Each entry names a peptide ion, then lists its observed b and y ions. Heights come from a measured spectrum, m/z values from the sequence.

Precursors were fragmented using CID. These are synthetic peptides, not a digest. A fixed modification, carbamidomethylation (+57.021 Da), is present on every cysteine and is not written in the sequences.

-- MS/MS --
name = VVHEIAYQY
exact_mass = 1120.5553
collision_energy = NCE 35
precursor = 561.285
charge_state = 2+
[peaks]
pk 182.081 25 [y1]
pk 199.144 1 [b2]
pk 233.126 1 [b4 2+]
pk 310.140 19 [y2]
pk 325.187 1 [b6 2+]
pk 336.203 4 [b3]
pk 406.719 5 [b7 2+]
pk 462.217 22 [y7 2+]
pk 465.246 4 [b4]
pk 470.748 100 [b8 2+]
pk 473.203 16 [y3]
pk 511.751 1 [y8 2+]
pk 544.240 14 [y4]
pk 578.330 15 [b5]
pk 649.367 27 [b6]
pk 657.324 1 [y5]
pk 786.367 1 [y6]
pk 812.430 50 [b7]
pk 923.426 1 [y7]
pk 940.489 87 [b8]

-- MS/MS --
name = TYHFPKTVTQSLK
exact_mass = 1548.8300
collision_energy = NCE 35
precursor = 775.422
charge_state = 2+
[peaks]
pk 260.197 1 [y2]
pk 265.118 1 [b2]
pk 338.205 1 [y6 2+]
pk 347.229 2 [y3]
pk 402.177 28 [b3]
pk 438.224 1 [b7 2+]
pk 452.777 1 [y8 2+]
pk 475.287 1 [y4]
pk 501.303 1 [y9 2+]
pk 538.282 1 [b9 2+]
pk 549.246 20 [b4]
pk 574.837 4 [y10 2+]
pk 576.335 4 [y5]
pk 602.311 1 [b10 2+]
pk 643.367 44 [y11 2+]
pk 645.828 3 [b11 2+]
pk 646.298 3 [b5]
pk 675.404 3 [y6]
pk 702.370 5 [b12 2+]
pk 724.898 5 [y12 2+]
pk 875.441 1 [b7]
pk 904.546 2 [y8]
pk 974.509 3 [b8]
pk 1001.599 100 [y9]
pk 1075.557 2 [b9]
pk 1148.667 26 [y10]
pk 1203.616 3 [b10]
pk 1285.726 2 [y11]
pk 1290.648 2 [b11]
pk 1403.732 3 [b12]

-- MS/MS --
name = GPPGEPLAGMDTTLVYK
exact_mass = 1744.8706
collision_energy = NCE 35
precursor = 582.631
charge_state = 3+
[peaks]
pk 205.126 1 [y3 2+]
pk 252.134 5 [b3]
pk 309.156 3 [b4]
pk 310.176 26 [y2]
pk 312.192 6 [y5 2+]
pk 409.245 14 [y3]
pk 420.229 16 [y7 2+]
pk 438.198 64 [b5]
pk 514.260 22 [y9 2+]
pk 522.329 16 [y4]
pk 535.251 32 [b6]
pk 549.779 25 [y10 2+]
pk 606.321 5 [y11 2+]
pk 623.376 9 [y5]
pk 648.335 59 [b7]
pk 654.847 29 [y12 2+]
pk 719.368 80 [y13 2+]
pk 719.372 80 [b8]
pk 724.424 16 [y6]
pk 747.879 13 [y14 2+]
pk 776.394 77 [b9]
pk 796.405 100 [y15 2+]
pk 839.451 28 [y7]
pk 907.434 9 [b10]
pk 970.491 1 [y8]
pk 1022.461 3 [b11]
pk 1027.513 5 [y9]
pk 1224.557 1 [b13]
pk 1337.641 1 [b14]

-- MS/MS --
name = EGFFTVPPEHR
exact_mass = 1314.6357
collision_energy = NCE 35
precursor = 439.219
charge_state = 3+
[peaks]
pk 175.119 1 [y1]
pk 187.071 1 [b2]
pk 221.114 1 [y3 2+]
pk 269.640 3 [y4 2+]
pk 312.178 1 [y2]
pk 318.167 100 [y5 2+]
pk 334.140 1 [b3]
pk 367.701 50 [y6 2+]
pk 418.225 52 [y7 2+]
pk 441.220 1 [y3]
pk 481.208 1 [b4]
pk 491.759 8 [y8 2+]
pk 538.273 3 [y4]
pk 565.293 8 [y9 2+]
pk 571.269 1 [b10 2+]
pk 582.256 1 [b5]
pk 593.804 1 [y10 2+]
pk 635.326 5 [y5]
pk 681.324 2 [b6]
pk 734.394 1 [y6]
pk 778.377 1 [b7]

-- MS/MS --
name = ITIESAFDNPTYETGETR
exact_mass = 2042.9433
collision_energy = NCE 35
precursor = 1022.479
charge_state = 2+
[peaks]
pk 328.223 1 [b3]
pk 405.209 3 [y3]
pk 457.266 6 [b4]
pk 462.231 13 [y4]
pk 527.246 1 [y9 2+]
pk 544.298 2 [b5]
pk 563.278 26 [y5]
pk 584.267 1 [y10 2+]
pk 615.335 7 [b6]
pk 692.321 46 [y6]
pk 715.315 1 [y12 2+]
pk 750.834 1 [y13 2+]
pk 762.403 6 [b7]
pk 794.350 2 [y14 2+]
pk 855.384 20 [y7]
pk 858.871 4 [y15 2+]
pk 877.430 19 [b8]
pk 915.413 9 [y16 2+]
pk 956.432 15 [y8]
pk 965.937 2 [y17 2+]
pk 991.473 32 [b9]
pk 1053.485 100 [y9]
pk 1088.526 2 [b10]
pk 1167.528 51 [y10]
pk 1189.573 5 [b11]
pk 1282.555 49 [y11]
pk 1352.637 12 [b12]
pk 1429.623 45 [y12]
pk 1481.679 7 [b13]
pk 1500.660 13 [y13]
pk 1582.727 5 [b14]
pk 1587.692 16 [y14]
pk 1639.749 1 [b15]
pk 1716.735 3 [y15]
pk 1768.791 3 [b16]
pk 1829.819 1 [y16]
pk 1869.839 2 [b17]

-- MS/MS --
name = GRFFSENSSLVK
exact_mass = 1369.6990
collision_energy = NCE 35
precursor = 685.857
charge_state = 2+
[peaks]
pk 214.130 4 [b2]
pk 246.181 21 [y2]
pk 324.190 1 [y6 2+]
pk 359.265 8 [y3]
pk 361.198 2 [b3]
pk 419.696 3 [b7 2+]
pk 432.227 3 [y8 2+]
pk 446.297 10 [y4]
pk 463.212 6 [b8 2+]
pk 505.761 2 [y9 2+]
pk 506.728 6 [b9 2+]
pk 508.267 8 [b4]
pk 533.329 7 [y5]
pk 563.270 7 [b10 2+]
pk 579.295 1 [y10 2+]
pk 595.299 8 [b5]
pk 612.804 3 [b11 2+]
pk 647.372 23 [y6]
pk 657.346 4 [y11 2+]
pk 724.341 25 [b6]
pk 776.415 5 [y7]
pk 838.384 13 [b7]
pk 863.447 15 [y8]
pk 925.416 8 [b8]
pk 1010.515 10 [y9]
pk 1012.448 32 [b9]
pk 1125.532 100 [b10]
pk 1157.584 15 [y10]
pk 1224.601 93 [b11]

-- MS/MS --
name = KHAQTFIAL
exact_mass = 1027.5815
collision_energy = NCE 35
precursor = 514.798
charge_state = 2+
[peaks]
pk 203.139 16 [y2]
pk 233.132 2 [b4 2+]
pk 266.161 3 [b2]
pk 316.223 2 [y3]
pk 337.198 4 [b3]
pk 357.190 3 [b6 2+]
pk 413.732 17 [b7 2+]
pk 449.251 100 [b8 2+]
pk 450.751 1 [y8 2+]
pk 463.292 2 [y4]
pk 465.257 5 [b4]
pk 564.339 3 [y5]
pk 566.305 3 [b5]
pk 692.398 3 [y6]
pk 713.373 8 [b6]
pk 763.435 2 [y7]
pk 826.457 37 [b7]
pk 897.494 12 [b8]
pk 900.494 1 [y8]

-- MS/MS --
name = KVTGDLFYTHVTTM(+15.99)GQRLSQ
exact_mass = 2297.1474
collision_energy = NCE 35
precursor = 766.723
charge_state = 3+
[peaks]
pk 228.171 2 [b2]
pk 234.108 2 [y2]
pk 251.137 1 [b5 2+]
pk 252.150 1 [y4 2+]
pk 316.180 1 [y5 2+]
pk 329.218 3 [b3]
pk 344.690 1 [y6 2+]
pk 347.193 1 [y3]
pk 381.213 1 [b7 2+]
pk 386.240 2 [b4]
pk 418.208 1 [y7 2+]
pk 501.267 10 [b5]
pk 503.294 7 [y4]
pk 513.269 1 [b9 2+]
pk 519.256 4 [y9 2+]
pk 568.790 9 [y10 2+]
pk 581.798 29 [b10 2+]
pk 614.351 6 [b6]
pk 631.332 27 [b11 2+]
pk 631.352 27 [y5]
pk 637.320 21 [y11 2+]
pk 681.856 16 [b12 2+]
pk 687.843 10 [y12 2+]
pk 688.374 32 [y6]
pk 732.380 20 [b13 2+]
pk 769.375 1 [y13 2+]
pk 805.898 11 [b14 2+]
pk 834.409 5 [b15 2+]
pk 835.409 14 [y7]
pk 842.909 15 [y14 2+]
pk 898.438 5 [b16 2+]
pk 899.451 17 [y15 2+]
pk 924.483 6 [b8]
pk 936.457 19 [y8]
pk 956.965 9 [y16 2+]
pk 976.488 13 [b17 2+]
pk 985.475 15 [y17 2+]
pk 1025.530 12 [b9]
pk 1033.030 12 [b18 2+]
pk 1035.999 100 [y18 2+]
pk 1037.504 86 [y9]
pk 1076.546 60 [b19 2+]
pk 1085.533 61 [y19 2+]
pk 1136.573 16 [y10]
pk 1162.589 8 [b10]
pk 1261.658 1 [b11]
pk 1273.632 5 [y11]
pk 1362.705 1 [b12]
pk 1374.679 2 [y12]
pk 1463.753 1 [b13]
pk 1537.743 1 [y13]
pk 1684.811 1 [y14]

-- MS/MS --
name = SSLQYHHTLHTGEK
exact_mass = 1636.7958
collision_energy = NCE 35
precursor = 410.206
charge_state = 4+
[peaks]
pk 147.113 5 [y1]
pk 167.092 1 [y3 2+]
pk 175.071 7 [b2]
pk 191.099 1 [y5 3+]
pk 217.616 1 [y4 2+]
pk 228.794 1 [y6 3+]
pk 262.477 1 [y7 3+]
pk 276.155 1 [y2]
pk 285.137 1 [b7 3+]
pk 286.145 1 [y5 2+]
pk 288.155 1 [b3]
pk 308.163 1 [y8 3+]
pk 333.177 1 [y3]
pk 353.849 1 [y9 3+]
pk 356.514 1 [b9 3+]
pk 358.672 1 [b6 2+]
pk 393.211 2 [y7 2+]
pk 416.214 1 [b4]
pk 427.201 1 [b7 2+]
pk 434.225 2 [y4]
pk 435.883 1 [b11 3+]
pk 450.890 9 [y11 3+]
pk 454.890 1 [b12 3+]
pk 461.741 2 [y8 2+]
pk 488.585 100 [y12 3+]
pk 497.904 2 [b13 3+]
pk 517.595 23 [y13 3+]
pk 530.270 2 [y9 2+]
pk 534.267 1 [b9 2+]
pk 571.283 1 [y5]
pk 579.277 1 [b5]
pk 602.797 2 [b10 2+]
pk 611.802 6 [y10 2+]
pk 653.320 1 [b11 2+]
pk 675.831 2 [y11 2+]
pk 681.831 1 [b12 2+]
pk 684.367 1 [y6]
pk 716.336 1 [b6]
pk 732.373 1 [y12 2+]
pk 746.352 1 [b13 2+]
pk 775.889 1 [y13 2+]
pk 785.415 1 [y7]
pk 922.474 1 [y8]
pk 1067.527 1 [b9]

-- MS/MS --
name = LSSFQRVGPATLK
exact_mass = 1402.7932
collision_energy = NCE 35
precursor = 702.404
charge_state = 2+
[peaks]
pk 201.123 1 [b2]
pk 260.197 21 [y2]
pk 288.155 2 [b3]
pk 343.216 2 [y7 2+]
pk 360.195 1 [b6 2+]
pk 361.245 26 [y3]
pk 421.266 2 [y8 2+]
pk 432.282 7 [y4]
pk 438.240 2 [b8 2+]
pk 485.296 11 [y9 2+]
pk 522.285 5 [b10 2+]
pk 529.334 52 [y5]
pk 558.830 41 [y10 2+]
pk 572.809 35 [b11 2+]
pk 586.356 82 [y6]
pk 602.346 100 [y11 2+]
pk 629.351 23 [b12 2+]
pk 645.862 88 [y12 2+]
pk 685.424 82 [y7]
pk 719.383 48 [b6]
pk 818.452 74 [b7]
pk 841.525 29 [y8]
pk 875.473 70 [b8]
pk 969.584 20 [y9]
pk 972.526 7 [b9]
pk 1043.563 52 [b10]
pk 1116.652 19 [y10]
pk 1144.611 70 [b11]
pk 1203.684 19 [y11]
pk 1257.695 97 [b12]
pk 1290.716 2 [y12]

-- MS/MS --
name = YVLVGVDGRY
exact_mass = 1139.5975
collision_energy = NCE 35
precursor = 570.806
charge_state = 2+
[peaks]
pk 182.081 3 [y1]
pk 263.139 33 [b2]
pk 305.153 1 [y5 2+]
pk 333.664 1 [y6 2+]
pk 338.182 1 [y2]
pk 376.223 38 [b3]
pk 383.198 1 [y7 2+]
pk 395.204 10 [y3]
pk 439.740 20 [y8 2+]
pk 475.292 36 [b4]
pk 480.269 15 [b9 2+]
pk 489.274 1 [y9 2+]
pk 510.231 22 [y4]
pk 532.313 12 [b5]
pk 609.299 15 [y5]
pk 631.381 13 [b6]
pk 666.321 100 [y6]
pk 746.408 6 [b7]
pk 765.389 39 [y7]
pk 803.430 1 [b8]
pk 878.473 53 [y8]
pk 959.531 5 [b9]
pk 977.541 1 [y9]

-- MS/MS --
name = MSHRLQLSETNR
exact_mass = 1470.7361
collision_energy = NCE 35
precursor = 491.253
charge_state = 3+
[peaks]
pk 145.085 1 [y2 2+]
pk 175.119 2 [y1]
pk 178.573 1 [b3 2+]
pk 195.608 1 [y3 2+]
pk 219.080 7 [b2]
pk 256.624 2 [b4 2+]
pk 260.130 1 [y4 2+]
pk 289.162 2 [y2]
pk 303.646 2 [y5 2+]
pk 313.166 4 [b5 2+]
pk 356.139 3 [b3]
pk 360.188 4 [y6 2+]
pk 377.195 50 [b6 2+]
pk 390.210 18 [y3]
pk 424.217 3 [y7 2+]
pk 433.737 46 [b7 2+]
pk 477.253 13 [b8 2+]
pk 512.240 6 [b4]
pk 519.252 22 [y4]
pk 541.774 12 [b9 2+]
pk 558.810 31 [y9 2+]
pk 592.298 3 [b10 2+]
pk 606.284 57 [y5]
pk 625.324 5 [b5]
pk 627.339 82 [y10 2+]
pk 649.320 3 [b11 2+]
pk 670.855 100 [y11 2+]
pk 719.368 27 [y6]
pk 753.382 8 [b6]
pk 847.427 3 [y7]
pk 866.466 3 [b7]
pk 953.499 1 [b8]
pk 960.511 2 [y8]

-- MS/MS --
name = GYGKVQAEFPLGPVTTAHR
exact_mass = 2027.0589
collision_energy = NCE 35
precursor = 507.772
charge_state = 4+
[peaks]
pk 156.593 1 [y2 2+]
pk 162.092 1 [y4 3+]
pk 175.119 1 [y1]
pk 192.111 1 [y3 2+]
pk 195.775 1 [y5 3+]
pk 221.092 6 [b2]
pk 228.798 1 [y6 3+]
pk 242.635 1 [y4 2+]
pk 253.142 1 [b5 2+]
pk 261.149 1 [y7 3+]
pk 278.114 1 [b3]
pk 280.156 1 [y8 3+]
pk 293.159 1 [y5 2+]
pk 312.178 1 [y2]
pk 317.171 1 [b6 2+]
pk 317.851 1 [y9 3+]
pk 350.201 17 [y10 3+]
pk 352.690 2 [b7 2+]
pk 383.215 2 [y3]
pk 391.219 2 [y7 2+]
pk 399.224 11 [y11 3+]
pk 406.208 2 [b4]
pk 417.211 7 [b8 2+]
pk 419.730 5 [y8 2+]
pk 442.238 3 [y12 3+]
pk 476.272 15 [y9 2+]
pk 484.263 5 [y4]
pk 490.745 29 [b9 2+]
pk 524.799 61 [y10 2+]
pk 539.272 2 [b10 2+]
pk 541.626 1 [y15 3+]
pk 584.325 10 [y16 3+]
pk 585.310 4 [y5]
pk 595.814 5 [b11 2+]
pk 598.333 26 [y11 2+]
pk 603.332 100 [y17 3+]
pk 618.656 3 [b18 3+]
pk 624.325 7 [b12 2+]
pk 633.336 5 [b6]
pk 657.686 3 [y18 3+]
pk 662.854 7 [y12 2+]
pk 672.851 1 [b13 2+]
pk 684.379 2 [y6]
pk 698.373 2 [y13 2+]
pk 704.373 5 [b7]
pk 762.402 1 [y14 2+]
pk 772.909 1 [b15 2+]
pk 781.432 3 [y7]
pk 811.936 1 [y15 2+]
pk 823.433 1 [b16 2+]
pk 833.415 5 [b8]
pk 838.453 1 [y8]
pk 927.481 1 [b18 2+]
pk 980.484 4 [b9]
pk 1048.590 1 [y10]
pk 1247.642 1 [b12]